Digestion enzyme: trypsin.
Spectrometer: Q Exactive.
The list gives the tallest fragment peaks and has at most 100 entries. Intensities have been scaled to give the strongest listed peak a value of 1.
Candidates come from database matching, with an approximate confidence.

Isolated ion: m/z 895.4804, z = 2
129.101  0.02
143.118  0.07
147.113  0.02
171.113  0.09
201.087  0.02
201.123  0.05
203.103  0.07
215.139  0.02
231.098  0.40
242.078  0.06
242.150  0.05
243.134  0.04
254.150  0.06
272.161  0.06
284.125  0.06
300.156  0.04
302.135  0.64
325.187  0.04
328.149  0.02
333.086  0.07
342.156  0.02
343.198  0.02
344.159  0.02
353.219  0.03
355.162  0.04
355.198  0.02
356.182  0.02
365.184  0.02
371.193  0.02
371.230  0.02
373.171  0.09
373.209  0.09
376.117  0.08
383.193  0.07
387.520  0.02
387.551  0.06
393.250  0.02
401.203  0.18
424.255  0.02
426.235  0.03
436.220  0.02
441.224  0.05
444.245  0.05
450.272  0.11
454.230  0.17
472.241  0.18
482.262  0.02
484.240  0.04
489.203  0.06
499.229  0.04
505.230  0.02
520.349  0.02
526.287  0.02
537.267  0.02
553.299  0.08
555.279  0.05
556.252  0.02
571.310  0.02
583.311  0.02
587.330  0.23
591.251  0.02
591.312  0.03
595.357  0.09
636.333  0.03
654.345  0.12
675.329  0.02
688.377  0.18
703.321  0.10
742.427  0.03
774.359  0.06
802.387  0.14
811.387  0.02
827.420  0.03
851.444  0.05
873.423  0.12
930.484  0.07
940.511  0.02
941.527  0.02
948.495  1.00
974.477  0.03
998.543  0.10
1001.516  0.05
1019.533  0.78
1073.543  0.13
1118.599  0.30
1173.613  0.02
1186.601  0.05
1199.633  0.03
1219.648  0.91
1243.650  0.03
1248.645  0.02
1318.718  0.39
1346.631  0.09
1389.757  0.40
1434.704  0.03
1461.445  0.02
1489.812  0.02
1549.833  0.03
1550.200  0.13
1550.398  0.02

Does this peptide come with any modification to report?
No, none.

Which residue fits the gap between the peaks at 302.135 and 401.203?
The two peaks differ by 99.068; this matches valine (V), residue mass 99.068.

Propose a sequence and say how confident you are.
  TEAVAVTVAPYTHGFVK, confident

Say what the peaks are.
147.113  y1
393.250  y3
450.272  y4
587.330  y5
688.377  y6
851.444  y7
948.495  y8
1019.533  y9
1118.599  y10
1219.648  y11
1318.718  y12
1389.757  y13
231.098  b2
302.135  b3
401.203  b4
472.241  b5
571.310  b6
129.101  y1-18
930.484  y8-18
1001.516  y9-18
284.125  b3-18
383.193  b4-18
454.230  b5-18
553.299  b6-18
654.345  b7-18
203.103  a2
373.209  a4
444.245  a5
143.118  internal AV-28
171.113  internal AV
201.087  internal EA
201.123  internal VT
242.150  internal AVA
254.150  internal AVT-18
272.161  internal AVT
300.156  internal EAV
342.156  internal HGF
371.193  internal EAVA
371.230  internal VAVT
441.224  internal HGFV
499.229  internal PYTH
556.252  internal PYTHG
703.321  internal PYTHGF
Looks chimeric with: DC[Carbamidomethyl]GIC[Carbamidomethyl]GMGGAAFPTHIK [z=2] - b3 333.086, y5 595.357, y6 742.427, y9 941.527, y10 998.543, y12 1186.601, y13 1346.631